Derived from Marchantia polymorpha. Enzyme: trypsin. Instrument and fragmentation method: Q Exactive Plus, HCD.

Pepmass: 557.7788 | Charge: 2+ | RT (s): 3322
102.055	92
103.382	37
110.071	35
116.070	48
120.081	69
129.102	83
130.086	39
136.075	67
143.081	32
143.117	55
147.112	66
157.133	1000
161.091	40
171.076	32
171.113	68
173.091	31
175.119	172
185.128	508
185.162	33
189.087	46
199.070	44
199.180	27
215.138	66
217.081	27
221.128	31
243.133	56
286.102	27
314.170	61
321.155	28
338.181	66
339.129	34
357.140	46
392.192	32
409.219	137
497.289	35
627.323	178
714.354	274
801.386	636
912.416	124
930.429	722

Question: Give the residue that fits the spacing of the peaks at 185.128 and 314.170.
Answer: The gap is 129.042, which matches glutamate (E), residue mass 129.043.

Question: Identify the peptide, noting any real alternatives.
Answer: ALESSAFAYR
Estimated confidence: 0.99

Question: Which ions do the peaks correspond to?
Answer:
y1 175.12
y2 338.18
y3 409.22
y5 627.32
y6 714.35
y7 801.39
y8 930.43
b2 185.13
b3 314.17
y2-NH3 321.16
y3-NH3 392.19
y8-H2O 912.42
a2 157.13
internal ES-CO 189.09
internal ES-H2O 199.07
internal LE-CO 215.14
internal ES 217.08
internal LE 243.13
immonium E 102.06
immonium F 120.08
immonium Y 136.08

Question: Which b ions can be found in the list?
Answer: b2 and b3.

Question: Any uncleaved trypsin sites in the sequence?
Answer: Missed cleavages: none.

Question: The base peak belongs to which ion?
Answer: m/z 157.133 is labelled a2, which refers to the first 2 residues (AL), charge 1+, minus CO.